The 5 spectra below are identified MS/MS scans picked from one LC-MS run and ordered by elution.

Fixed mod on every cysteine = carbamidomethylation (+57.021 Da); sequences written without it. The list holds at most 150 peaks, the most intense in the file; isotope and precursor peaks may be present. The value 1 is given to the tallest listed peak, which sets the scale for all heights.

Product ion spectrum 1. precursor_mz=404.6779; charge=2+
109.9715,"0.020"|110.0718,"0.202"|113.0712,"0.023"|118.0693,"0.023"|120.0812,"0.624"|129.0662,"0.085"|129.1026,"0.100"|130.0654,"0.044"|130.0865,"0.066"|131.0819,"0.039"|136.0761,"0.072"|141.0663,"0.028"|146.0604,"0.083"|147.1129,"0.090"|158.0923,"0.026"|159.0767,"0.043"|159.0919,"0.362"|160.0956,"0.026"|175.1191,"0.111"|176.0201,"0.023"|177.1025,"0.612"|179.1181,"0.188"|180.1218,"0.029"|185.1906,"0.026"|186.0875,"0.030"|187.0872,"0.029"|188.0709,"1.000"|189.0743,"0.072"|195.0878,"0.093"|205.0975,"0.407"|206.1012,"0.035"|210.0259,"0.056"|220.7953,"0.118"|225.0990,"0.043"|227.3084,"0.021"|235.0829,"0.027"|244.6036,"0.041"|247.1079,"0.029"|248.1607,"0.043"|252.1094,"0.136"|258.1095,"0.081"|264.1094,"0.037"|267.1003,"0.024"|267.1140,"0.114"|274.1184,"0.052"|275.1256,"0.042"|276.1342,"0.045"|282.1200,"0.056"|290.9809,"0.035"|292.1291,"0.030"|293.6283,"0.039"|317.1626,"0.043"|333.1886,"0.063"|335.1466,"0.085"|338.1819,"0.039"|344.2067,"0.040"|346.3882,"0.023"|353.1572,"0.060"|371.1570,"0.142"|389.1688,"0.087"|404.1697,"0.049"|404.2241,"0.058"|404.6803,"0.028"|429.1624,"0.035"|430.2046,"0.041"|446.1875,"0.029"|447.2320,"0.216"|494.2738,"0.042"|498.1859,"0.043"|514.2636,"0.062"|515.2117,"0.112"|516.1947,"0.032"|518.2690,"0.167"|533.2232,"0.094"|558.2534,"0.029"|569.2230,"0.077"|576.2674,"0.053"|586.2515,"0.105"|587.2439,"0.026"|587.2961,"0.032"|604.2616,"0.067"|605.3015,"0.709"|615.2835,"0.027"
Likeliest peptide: NHHGSAW
Match confidence: 95%
Competing matches: n/a
Precursor mass error: +0.0 ppm
Share of listed intensity explained: 29%
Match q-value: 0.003
Taxon: Homo sapiens
Residues the ladder does not order: N1-H2
Peaks accounted for: {"110.0718": "imm(H)", "159.0919": "imm(W)", "160.0956": "imm(W) isotope", "187.0872": "y1-H2O", "205.0975": "y1", "206.1012": "y1 isotope", "235.0829": "b2-NH3", "252.1094": "b2", "258.1095": "b5-H2O 2+", "264.1094": "internal HGS-H2O", "267.1140": "b5 2+", "276.1342": "y2", "282.1200": "internal HGS", "293.6283": "b6-H2O 2+", "353.1572": "internal HGSA", "371.1570": "b3-H2O", "389.1688": "b3", "404.6803": "prec 2+", "429.1624": "b4-NH3", "446.1875": "b4", "515.2117": "b5-H2O", "516.1947": "b5-NH3", "533.2232": "b5", "576.2674": "a6", "586.2515": "b6-H2O", "604.2616": "b6"}

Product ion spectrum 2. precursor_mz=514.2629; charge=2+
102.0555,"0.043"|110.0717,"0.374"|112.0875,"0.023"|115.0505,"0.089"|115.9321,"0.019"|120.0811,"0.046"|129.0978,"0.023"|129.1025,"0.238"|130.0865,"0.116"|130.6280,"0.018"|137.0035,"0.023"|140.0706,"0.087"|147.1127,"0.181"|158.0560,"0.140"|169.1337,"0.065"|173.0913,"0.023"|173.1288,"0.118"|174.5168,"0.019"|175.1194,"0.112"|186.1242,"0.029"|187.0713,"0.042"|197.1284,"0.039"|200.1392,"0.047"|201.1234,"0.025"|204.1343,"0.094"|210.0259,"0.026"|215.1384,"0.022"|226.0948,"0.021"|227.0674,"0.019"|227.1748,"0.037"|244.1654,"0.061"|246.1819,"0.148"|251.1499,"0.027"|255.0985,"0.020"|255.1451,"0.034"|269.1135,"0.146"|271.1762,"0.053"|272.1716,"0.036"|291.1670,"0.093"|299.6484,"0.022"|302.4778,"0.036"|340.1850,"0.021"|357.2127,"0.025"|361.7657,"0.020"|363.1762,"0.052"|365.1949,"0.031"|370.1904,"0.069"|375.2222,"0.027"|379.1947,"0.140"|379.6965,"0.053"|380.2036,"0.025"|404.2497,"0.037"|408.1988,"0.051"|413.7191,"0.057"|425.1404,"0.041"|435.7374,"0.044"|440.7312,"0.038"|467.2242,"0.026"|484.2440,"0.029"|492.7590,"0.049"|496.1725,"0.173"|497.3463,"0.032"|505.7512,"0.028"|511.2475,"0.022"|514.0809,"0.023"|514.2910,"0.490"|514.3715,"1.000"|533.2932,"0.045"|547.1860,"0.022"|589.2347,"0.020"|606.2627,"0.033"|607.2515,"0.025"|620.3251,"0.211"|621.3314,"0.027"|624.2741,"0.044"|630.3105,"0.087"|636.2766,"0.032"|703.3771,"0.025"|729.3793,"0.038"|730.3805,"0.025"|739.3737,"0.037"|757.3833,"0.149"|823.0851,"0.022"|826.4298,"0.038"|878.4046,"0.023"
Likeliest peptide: [Carbamyl]-NLHSEISGK
Match confidence: 90%
Competing matches: n/a
Precursor mass error: +1.8 ppm
Share of listed intensity explained: 40%
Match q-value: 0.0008
Taxon: Homo sapiens
Residues the ladder does not order: none
Peaks accounted for: {"102.0555": "imm(E)", "110.0717": "imm(H)", "129.1025": "y1-H2O", "130.0865": "y1-NH3", "147.1127": "y1", "158.0560": "b1", "173.1288": "internal IS-CO", "186.1242": "y2-H2O", "201.1234": "internal IS", "204.1343": "y2", "251.1499": "internal LH", "291.1670": "y3", "370.1904": "y7-H2O 2+", "379.1947": "y7 2+", "379.6965": "y7 2+ isotope", "380.2036": "a3", "404.2497": "y4", "408.1988": "b3", "435.7374": "y8 2+", "467.2242": "internal LHSE", "505.7512": "prec-NH3 2+", "533.2932": "y5", "606.2627": "b5-H2O", "607.2515": "b5-NH3", "620.3251": "y6", "621.3314": "y6 isotope", "624.2741": "b5", "739.3737": "y7-H2O", "757.3833": "y7"}

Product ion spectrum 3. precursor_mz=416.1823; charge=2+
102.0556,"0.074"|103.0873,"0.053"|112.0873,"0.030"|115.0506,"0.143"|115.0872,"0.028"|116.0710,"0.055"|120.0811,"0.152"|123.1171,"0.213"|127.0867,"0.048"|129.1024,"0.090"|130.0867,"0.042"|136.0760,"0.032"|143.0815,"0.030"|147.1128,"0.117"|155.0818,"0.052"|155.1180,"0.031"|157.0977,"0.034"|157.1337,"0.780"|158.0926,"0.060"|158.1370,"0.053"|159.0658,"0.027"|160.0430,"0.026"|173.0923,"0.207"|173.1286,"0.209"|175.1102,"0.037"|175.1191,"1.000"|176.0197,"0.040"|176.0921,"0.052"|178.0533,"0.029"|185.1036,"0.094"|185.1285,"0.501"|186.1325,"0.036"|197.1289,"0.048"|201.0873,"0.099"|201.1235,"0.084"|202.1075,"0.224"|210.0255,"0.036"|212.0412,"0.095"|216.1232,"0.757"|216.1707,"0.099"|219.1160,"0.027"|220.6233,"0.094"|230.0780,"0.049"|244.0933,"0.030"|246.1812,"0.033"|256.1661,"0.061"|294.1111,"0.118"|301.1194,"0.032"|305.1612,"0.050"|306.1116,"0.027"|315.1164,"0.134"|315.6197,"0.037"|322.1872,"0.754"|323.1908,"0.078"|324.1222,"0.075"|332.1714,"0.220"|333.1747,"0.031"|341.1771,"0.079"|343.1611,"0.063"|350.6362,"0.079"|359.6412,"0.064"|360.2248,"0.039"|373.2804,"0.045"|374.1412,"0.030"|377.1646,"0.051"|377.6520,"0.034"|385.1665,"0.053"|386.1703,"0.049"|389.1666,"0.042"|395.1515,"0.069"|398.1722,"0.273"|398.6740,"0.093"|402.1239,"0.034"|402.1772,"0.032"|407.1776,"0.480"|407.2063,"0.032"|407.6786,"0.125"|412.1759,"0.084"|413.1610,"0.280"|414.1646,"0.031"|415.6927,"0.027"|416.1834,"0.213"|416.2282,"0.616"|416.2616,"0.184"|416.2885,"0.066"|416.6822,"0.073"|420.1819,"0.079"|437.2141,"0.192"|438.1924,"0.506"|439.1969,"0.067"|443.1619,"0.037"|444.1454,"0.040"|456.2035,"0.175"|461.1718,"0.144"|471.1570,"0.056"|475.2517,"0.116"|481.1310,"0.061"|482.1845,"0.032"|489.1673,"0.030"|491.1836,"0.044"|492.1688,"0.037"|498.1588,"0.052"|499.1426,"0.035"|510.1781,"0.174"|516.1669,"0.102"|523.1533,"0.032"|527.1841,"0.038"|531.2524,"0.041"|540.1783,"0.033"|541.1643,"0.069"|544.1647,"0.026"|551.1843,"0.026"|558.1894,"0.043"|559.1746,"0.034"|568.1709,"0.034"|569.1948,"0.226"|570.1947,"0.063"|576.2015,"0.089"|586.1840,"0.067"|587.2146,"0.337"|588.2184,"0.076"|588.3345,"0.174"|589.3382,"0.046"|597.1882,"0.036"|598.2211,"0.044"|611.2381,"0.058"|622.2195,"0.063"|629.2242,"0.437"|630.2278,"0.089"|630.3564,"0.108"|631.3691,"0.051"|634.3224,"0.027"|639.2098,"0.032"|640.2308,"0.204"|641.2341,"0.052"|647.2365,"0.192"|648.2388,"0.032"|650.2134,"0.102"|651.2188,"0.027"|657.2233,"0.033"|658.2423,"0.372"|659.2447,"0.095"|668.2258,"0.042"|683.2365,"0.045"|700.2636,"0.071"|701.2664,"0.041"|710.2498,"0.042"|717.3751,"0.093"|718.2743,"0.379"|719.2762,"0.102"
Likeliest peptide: LAADDFR plus an aluminium ion in place of three protons (+23.958 Da), site not determined
Match confidence: 90%
Competing matches: n/a
Peaks accounted for: {"112.0873": "imm(R-NH3)", "115.0872": "internal AA-CO", "120.0811": "imm(F)", "143.0815": "internal AA", "157.1337": "a2", "158.0926": "y1-NH3", "158.1370": "a2 isotope", "175.1191": "y1", "185.1285": "b2", "186.1325": "b2 isotope", "256.1661": "b3", "305.1612": "y2-NH3", "315.1164": "y5-H2O 2+", "315.6197": "y5-H2O 2+ isotope", "322.1872": "y2", "323.1908": "y2 isotope", "324.1222": "y5 2+", "350.6362": "y6-H2O 2+", "359.6412": "y6 2+", "395.1515": "b4", "407.1776": "prec-H2O 2+", "407.6786": "prec-H2O 2+ isotope", "416.1834": "prec 2+", "437.2141": "y3", "482.1845": "a5", "492.1688": "b5-H2O", "510.1781": "b5", "558.1894": "y4-H2O", "559.1746": "y4-NH3", "576.2015": "y4", "629.2242": "y5-H2O", "630.2278": "y5-H2O isotope", "647.2365": "y5", "648.2388": "y5 isotope", "700.2636": "y6-H2O", "701.2664": "y6-H2O isotope", "718.2743": "y6", "719.2762": "y6 isotope"}

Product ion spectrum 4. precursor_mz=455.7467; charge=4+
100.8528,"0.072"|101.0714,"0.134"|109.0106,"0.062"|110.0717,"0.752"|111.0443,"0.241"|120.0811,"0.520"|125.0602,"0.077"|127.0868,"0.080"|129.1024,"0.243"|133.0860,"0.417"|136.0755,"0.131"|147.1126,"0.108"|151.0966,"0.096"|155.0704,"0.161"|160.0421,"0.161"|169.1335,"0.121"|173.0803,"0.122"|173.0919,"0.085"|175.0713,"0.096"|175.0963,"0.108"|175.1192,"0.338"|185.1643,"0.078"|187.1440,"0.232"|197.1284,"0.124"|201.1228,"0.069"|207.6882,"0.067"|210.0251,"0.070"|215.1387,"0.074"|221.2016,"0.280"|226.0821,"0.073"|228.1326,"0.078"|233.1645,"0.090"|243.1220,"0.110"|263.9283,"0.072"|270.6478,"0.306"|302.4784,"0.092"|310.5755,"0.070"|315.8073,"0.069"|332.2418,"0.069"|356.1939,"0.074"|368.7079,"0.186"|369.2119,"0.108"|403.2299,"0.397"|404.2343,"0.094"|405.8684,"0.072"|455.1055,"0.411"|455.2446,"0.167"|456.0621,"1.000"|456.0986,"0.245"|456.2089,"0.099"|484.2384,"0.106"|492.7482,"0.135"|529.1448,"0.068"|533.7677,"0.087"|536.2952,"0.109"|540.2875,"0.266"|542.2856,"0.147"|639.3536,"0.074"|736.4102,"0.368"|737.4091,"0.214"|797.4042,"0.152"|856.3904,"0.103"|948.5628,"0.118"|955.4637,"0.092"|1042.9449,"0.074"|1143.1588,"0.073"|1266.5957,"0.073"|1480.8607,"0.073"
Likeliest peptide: KDSQQFHLVPVHLDR picked at isotope +1
Match confidence: 99%
Competing matches: n/a
Share of listed intensity explained: 41%
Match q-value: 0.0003
Taxon: Homo sapiens
Residues the ladder does not order: K1-H7, L13-D14
Peaks accounted for: {"101.0714": "imm(Q)", "110.0717": "imm(H)", "120.0811": "imm(F)", "169.1335": "internal VP-CO", "175.1192": "y1", "197.1284": "internal VP", "270.6478": "y4 2+", "368.7079": "y6 2+", "369.2119": "y6 2+ isotope", "403.2299": "y3", "404.2343": "y3 isotope", "484.2384": "b8-NH3 2+", "492.7482": "b8 2+", "533.7677": "b9-NH3 2+", "540.2875": "y4", "542.2856": "b9 2+", "639.3536": "y5", "736.4102": "y6", "737.4091": "y6 isotope", "948.5628": "y8"}

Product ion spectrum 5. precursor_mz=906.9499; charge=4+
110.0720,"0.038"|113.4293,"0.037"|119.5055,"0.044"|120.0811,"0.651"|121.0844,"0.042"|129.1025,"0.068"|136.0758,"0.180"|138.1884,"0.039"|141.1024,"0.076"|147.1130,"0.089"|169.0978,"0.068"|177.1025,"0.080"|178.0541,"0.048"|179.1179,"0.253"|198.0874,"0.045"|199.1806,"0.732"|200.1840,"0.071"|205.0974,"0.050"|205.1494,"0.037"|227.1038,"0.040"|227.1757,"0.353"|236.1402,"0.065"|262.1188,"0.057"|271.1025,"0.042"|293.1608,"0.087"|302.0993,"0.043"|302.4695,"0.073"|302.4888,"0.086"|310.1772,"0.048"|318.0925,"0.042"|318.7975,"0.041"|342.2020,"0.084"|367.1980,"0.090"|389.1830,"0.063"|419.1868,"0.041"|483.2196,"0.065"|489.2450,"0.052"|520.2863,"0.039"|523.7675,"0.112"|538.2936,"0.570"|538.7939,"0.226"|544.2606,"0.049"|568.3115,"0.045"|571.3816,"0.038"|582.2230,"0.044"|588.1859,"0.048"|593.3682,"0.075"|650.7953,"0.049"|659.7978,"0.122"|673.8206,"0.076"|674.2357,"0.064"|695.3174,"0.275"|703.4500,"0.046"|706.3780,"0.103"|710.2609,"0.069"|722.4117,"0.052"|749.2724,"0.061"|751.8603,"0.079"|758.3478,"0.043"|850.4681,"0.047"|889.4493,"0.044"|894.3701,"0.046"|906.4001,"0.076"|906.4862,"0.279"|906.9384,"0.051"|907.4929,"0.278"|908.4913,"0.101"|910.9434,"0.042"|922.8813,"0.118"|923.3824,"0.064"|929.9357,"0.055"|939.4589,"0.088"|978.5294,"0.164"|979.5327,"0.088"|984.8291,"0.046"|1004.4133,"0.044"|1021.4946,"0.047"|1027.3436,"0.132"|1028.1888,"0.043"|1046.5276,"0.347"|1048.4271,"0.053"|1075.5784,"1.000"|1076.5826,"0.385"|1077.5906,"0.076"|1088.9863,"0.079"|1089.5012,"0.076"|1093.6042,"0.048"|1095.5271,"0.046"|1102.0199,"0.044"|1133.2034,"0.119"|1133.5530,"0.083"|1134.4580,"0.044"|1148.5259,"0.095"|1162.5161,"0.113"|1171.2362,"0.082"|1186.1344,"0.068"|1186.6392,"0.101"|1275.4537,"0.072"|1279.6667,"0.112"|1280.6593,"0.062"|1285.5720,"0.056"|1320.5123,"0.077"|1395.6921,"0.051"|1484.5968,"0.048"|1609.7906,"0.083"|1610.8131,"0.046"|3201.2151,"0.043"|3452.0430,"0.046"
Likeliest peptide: IIDSDEGPECHPPVKVIQSQDGFPAGQELLGYK picked at isotope +1
Match confidence: 90%
Competing matches: n/a
Share of listed intensity explained: 53%
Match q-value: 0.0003
Taxon: Homo sapiens
Residues the ladder does not order: S4-D5, E6-H11, P12-Q18, S19-D21, G22-F23, A25-G26
Peaks accounted for: {"110.0720": "imm(H)", "120.0811": "imm(F)", "121.0844": "imm(F) isotope", "129.1025": "y1-H2O", "136.0758": "imm(Y)", "141.1024": "internal PA-CO", "147.1130": "y1", "169.0978": "internal PA", "177.1025": "internal GF-CO", "199.1806": "a2", "200.1840": "a2 isotope", "205.0974": "internal GF", "227.1038": "internal PE", "227.1757": "b2", "302.0993": "internal DEG", "310.1772": "y2", "318.0925": "internal DSD", "342.2020": "b3", "367.1980": "y3", "483.2196": "internal PAGQE", "538.2936": "y10 2+", "538.7939": "y10 2+ isotope", "544.2606": "b5", "593.3682": "y5", "722.4117": "y6", "850.4681": "y7", "978.5294": "y9", "979.5327": "y9 isotope", "1075.5784": "y10", "1076.5826": "y10 isotope", "1077.5906": "y10 2nd isotope", "1133.2034": "y31 3+", "1186.1344": "y22 2+", "1186.6392": "y22 2+ isotope", "1279.6667": "y12", "1280.6593": "y12 isotope", "1609.7906": "y15"}

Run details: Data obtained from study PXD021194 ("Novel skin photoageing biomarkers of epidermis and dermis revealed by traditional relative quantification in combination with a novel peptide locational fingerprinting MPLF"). Sample species: Homo sapiens. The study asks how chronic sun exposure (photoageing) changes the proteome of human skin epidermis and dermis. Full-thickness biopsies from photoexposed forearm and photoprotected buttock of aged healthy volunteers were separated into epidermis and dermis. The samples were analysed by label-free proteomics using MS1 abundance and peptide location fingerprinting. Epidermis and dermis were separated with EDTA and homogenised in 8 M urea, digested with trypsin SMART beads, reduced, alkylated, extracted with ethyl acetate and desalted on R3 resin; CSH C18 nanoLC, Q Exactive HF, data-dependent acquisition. Conditions of this sample: material: skin epidermis. Proteolytic enzyme: trypsin. Fragmentation was done with HCD.